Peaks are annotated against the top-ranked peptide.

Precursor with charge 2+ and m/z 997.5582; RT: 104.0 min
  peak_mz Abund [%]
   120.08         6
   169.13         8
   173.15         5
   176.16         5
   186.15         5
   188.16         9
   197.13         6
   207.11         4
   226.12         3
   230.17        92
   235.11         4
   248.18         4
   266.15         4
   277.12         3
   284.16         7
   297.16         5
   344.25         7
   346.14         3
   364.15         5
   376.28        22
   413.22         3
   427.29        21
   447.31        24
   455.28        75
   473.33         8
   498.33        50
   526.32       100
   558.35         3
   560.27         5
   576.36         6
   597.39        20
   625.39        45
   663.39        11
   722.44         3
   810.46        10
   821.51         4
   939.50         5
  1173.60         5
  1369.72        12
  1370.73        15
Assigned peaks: y1 = 376.28, y2 = 447.31, y3 = 576.36, y4 = 663.39, y5 = 810.46, y6 = 939.50, y8 = 1173.60, y10 = 1369.72, b2 = 455.28, b3 = 526.32, b4 = 625.39, b5 = 722.44, b6 = 821.51, y3-H2O = 558.35, a2 = 427.29, a3 = 498.33, a4 = 597.39, internal-VP-CO = 169.13, internal-VP = 197.13, internal-SF-CO = 207.11, internal-SF = 235.11, internal-PVS-H2O = 266.15, internal-FE = 277.12, internal-PVS = 284.16, internal-SFE-H2O = 346.14, internal-SFE = 364.15, internal-PVSFE = 560.27, immonium F = 120.08, intact tag = 230.17, y10+i = 1370.73
Top hit: (tmt)-PQAVPVSFEFSEAK(tmt)
Probability correct: 0.99
Mods: a TMT 6/10/11-plex tag on the N-terminus and a TMT 6/10/11-plex tag on K14
Elemental formula: C87[13C]8H146N18[15N]2O26
Calculated mass: 1993.0926 Da
Error: +4.6 ppm
Matched intensity: 92%
Bonds covered: 11 of 13
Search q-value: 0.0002
Species: Mus musculus
Neutral mass: 1993.102 Da

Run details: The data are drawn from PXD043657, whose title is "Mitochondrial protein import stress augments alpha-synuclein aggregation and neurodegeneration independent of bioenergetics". The sample was taken from Mus musculus. Conditions of this sample: material: spinal cord, Triton X-100 insoluble fraction; extract: 0.5% Triton X-100 insoluble fraction. Proteolysis: trypsin. The mass spectrometer was Orbitrap Fusion Lumos.